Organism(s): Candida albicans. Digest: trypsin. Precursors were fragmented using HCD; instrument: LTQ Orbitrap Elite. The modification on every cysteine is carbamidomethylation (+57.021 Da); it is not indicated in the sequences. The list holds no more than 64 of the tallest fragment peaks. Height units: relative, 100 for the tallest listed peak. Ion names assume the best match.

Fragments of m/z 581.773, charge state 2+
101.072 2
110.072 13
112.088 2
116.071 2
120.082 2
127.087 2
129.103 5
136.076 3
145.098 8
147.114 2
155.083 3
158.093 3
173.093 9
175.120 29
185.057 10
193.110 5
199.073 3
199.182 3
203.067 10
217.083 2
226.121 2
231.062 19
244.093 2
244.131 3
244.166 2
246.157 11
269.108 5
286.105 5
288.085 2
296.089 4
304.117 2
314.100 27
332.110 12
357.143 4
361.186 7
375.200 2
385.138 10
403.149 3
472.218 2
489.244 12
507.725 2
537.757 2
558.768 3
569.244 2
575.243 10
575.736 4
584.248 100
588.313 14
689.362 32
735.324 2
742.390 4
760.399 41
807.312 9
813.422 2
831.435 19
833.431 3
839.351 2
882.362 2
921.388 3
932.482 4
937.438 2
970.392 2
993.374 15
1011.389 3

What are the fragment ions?
175.12,y1 +R
246.16,y2 +A
375.20,y3 +E
489.24,y4 +N
588.31,y5 +V
689.36,y6 +T
760.40,y7 +A
831.44,y8 +A
932.48,y9 +T
231.06,b2 +DD
332.11,b3 +T
403.15,b4 +A
158.09,y1-NH3
472.22,y4-NH3
742.39,y7-H2O
813.42,y8-H2O
314.10,b3-H2O
385.14,b4-H2O
203.07,a2
304.12,a3
145.10,int. TA-CO
155.08,int. TA-H2O
173.09,int. TA
199.07,int. DT-H2O
217.08,int. DT
226.12,int. TAA-H2O
244.09,int. NE
244.13,int. TAA
112.09,immonium R-NH3

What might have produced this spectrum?
1. DDTAATVNEAR: very strong, 99%

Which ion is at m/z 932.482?
The signal at m/z 932.482 corresponds to y9, namely the last 9 residues (TAATVNEAR), charge 1+.

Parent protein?
Plasma membrane ATPase 1 (PMA1, P28877), residues 515 to 525.

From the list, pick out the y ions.
y1, y2, y3, y4, y5, y6, y7, y8 and y9.

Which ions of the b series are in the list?
b2, b3 and b4.